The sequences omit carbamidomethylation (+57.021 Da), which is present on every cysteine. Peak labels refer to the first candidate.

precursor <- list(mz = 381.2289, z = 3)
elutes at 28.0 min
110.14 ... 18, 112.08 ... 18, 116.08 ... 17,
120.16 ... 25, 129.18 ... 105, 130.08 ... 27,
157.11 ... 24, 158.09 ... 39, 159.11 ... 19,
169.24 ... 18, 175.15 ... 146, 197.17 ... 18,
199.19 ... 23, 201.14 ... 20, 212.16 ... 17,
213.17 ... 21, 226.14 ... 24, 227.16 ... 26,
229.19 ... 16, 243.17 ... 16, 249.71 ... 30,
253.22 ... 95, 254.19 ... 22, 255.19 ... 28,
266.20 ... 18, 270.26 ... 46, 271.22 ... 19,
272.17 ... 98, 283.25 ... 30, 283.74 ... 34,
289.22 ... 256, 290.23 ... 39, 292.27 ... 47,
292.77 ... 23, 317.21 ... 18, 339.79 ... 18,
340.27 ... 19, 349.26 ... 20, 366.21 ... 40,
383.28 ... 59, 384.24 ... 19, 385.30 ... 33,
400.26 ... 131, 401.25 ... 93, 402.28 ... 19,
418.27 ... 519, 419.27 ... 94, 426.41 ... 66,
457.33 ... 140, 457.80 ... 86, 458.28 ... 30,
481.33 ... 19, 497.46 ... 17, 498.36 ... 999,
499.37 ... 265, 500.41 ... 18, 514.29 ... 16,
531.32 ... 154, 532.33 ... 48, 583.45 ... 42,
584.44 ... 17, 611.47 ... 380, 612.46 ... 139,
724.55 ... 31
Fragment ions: {"y1-H2O": 157.11, "y1-NH3": 158.09, "y1": 175.15, "b4(2+)": 249.71, "b2-NH3": 253.22, "b2": 270.26, "y2-NH3": 272.17, "y2": 289.22, "b3": 383.28, "b3 13C": 384.24, "y3-H2O": 400.26, "y3": 418.27, "y3 13C": 419.27, "b4": 498.36, "b4 13C": 499.37, "y4": 531.32, "y4 13C": 532.33, "b5": 611.47, "b5 13C": 612.46, "b6": 724.55}
Assignment: LRLDLLENR
ID confidence: confident
Mods: none
Matched intensity: 72%
Cleavages seen: 7 of 8
Order not shown by the fragments: L1-R2

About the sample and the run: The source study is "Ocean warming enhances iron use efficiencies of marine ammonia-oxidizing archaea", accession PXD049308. Derived from Nitrosopumilus maritimus SCM1. Sample details: strain: SCM1; material: whole cells; medium: trace metal clean medium with 1 mM ammonia. Proteins were proteolysed with trypsin. The peptides were measured on Orbitrap Fusion. Fragments were measured at unit resolution, so match them within 0.5 m/z.